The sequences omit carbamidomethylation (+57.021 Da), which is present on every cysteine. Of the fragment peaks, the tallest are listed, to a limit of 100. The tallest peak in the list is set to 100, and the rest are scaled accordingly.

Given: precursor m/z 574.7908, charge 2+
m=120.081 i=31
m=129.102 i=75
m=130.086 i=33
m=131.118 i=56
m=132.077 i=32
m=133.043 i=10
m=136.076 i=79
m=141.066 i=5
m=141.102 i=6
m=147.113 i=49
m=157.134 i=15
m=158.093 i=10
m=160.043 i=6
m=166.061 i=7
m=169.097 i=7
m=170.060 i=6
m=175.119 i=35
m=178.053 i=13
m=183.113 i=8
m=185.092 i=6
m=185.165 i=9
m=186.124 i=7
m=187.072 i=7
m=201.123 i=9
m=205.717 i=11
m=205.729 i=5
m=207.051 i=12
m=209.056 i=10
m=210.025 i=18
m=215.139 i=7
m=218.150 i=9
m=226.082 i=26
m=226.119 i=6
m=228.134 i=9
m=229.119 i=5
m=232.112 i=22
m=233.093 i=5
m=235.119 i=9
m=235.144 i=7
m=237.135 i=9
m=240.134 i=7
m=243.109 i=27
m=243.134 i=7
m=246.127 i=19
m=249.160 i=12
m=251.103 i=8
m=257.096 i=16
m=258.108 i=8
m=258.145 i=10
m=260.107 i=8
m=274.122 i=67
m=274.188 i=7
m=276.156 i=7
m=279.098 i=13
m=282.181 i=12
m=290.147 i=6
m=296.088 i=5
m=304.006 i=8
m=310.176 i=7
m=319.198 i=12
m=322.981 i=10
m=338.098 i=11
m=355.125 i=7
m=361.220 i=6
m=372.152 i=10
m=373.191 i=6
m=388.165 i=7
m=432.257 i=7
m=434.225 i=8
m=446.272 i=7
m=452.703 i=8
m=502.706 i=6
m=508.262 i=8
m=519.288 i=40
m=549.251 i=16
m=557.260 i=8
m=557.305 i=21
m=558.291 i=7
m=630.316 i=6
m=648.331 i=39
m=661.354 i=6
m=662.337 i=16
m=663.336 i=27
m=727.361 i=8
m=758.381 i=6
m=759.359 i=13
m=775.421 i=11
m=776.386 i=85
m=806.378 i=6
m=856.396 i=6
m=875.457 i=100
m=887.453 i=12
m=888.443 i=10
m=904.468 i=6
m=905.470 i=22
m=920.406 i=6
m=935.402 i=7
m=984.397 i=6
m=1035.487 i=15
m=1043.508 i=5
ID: LCVQESASVR
Estimated confidence: very high, 99%
Other possibilities: none
Mods: only the fixed ones
Error: +1.3 ppm
Intensity explained: 32%
Backbone bonds with an ion: 9 of 9
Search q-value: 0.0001
From protein: Inositol 1,4,5-trisphosphate-gated calcium channel ITPR1 (ITPR1, Q14643)
Residues: 1196-1205
Matched peaks: 133.043 Imm-C(cam), 158.093 y1-NH3, 175.119 y1, 240.134 int ASV-H2O, 246.127 a2, 258.145 int ASV, 274.122 b2, 274.188 y2, 361.220 y3, 373.191 b3, 388.165 int CVQ, 432.257 y4, 519.288 y5, 630.316 y6-H2O, 648.331 y6, 758.381 y7-H2O, 759.359 y7-NH3, 776.386 y7, 875.457 y8, 1035.487 y9
Probable second peptide in the scan: NQEILDDTAK/2 at m/z 573.79, with 147.113 y1, 218.150 y2, 243.109 b2, 319.198 y3, 372.152 b3, 434.225 y4, 549.251 y5, 662.337 y6, 775.421 y7, 904.468 y8

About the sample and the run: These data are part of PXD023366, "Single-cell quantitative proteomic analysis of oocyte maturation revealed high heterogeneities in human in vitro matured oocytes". Origin (species): Homo sapiens. Sample conditions: material: oocyte (single cell); time: germinal vesicle stage; treatment: none (immature). The protein sample was treated with trypsin for digestion. Measured on Q Exactive HF (HCD).